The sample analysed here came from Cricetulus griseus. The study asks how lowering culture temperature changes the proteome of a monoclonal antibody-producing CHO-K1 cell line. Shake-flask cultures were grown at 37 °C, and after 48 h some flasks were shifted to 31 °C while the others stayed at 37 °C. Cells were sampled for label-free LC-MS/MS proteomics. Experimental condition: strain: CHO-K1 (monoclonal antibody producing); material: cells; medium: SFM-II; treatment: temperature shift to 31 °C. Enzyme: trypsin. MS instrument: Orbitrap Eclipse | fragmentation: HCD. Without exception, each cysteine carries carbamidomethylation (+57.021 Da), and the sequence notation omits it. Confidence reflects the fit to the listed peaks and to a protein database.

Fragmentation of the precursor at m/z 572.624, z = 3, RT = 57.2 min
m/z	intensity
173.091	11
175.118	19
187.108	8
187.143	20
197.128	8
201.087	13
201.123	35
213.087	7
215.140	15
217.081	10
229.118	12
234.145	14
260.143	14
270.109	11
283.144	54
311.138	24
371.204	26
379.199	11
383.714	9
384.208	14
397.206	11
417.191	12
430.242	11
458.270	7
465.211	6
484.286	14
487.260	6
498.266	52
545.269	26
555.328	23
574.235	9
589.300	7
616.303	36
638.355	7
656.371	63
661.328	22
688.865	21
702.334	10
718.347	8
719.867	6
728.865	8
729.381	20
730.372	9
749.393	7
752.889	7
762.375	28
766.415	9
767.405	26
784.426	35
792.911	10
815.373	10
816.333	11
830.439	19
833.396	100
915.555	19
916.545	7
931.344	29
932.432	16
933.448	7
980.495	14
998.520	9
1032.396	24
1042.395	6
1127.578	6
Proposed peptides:
1) MKTDLEDVQTALHSK [secure]
Chemical formula: C72H122N20O26S; Theoretical neutral mass: 1714.8560 Da; Cleavages seen: 11 of 14; Observed mass: 1714.850 Da; Order taken from the database: T3-L5, S14-K15
Fragment assignments: y2 +SK at 234.145 | y3 +H at 371.204 | y4 +L at 484.286 | y5 +A at 555.328 | y6 +T at 656.371 | y7 +Q at 784.426 | y9 +DV at 998.520 | y10 +E at 1127.578 | y13++ +TDL at 728.865 | y14++ +K at 792.911 | b2 +MK at 260.143 | b5 +TDL at 589.300 | b6 +E at 718.347 | b7++ +D at 417.191 | b8 +V at 932.432 | y6-H2O at 638.355 | y7-H2O at 766.415 | y7-NH3 at 767.405 | y7-H2O++ at 383.714 | y7-NH3++ at 384.208 | y13-H2O++ at 719.867 | b7-H2O at 815.373 | b7-NH3 at 816.333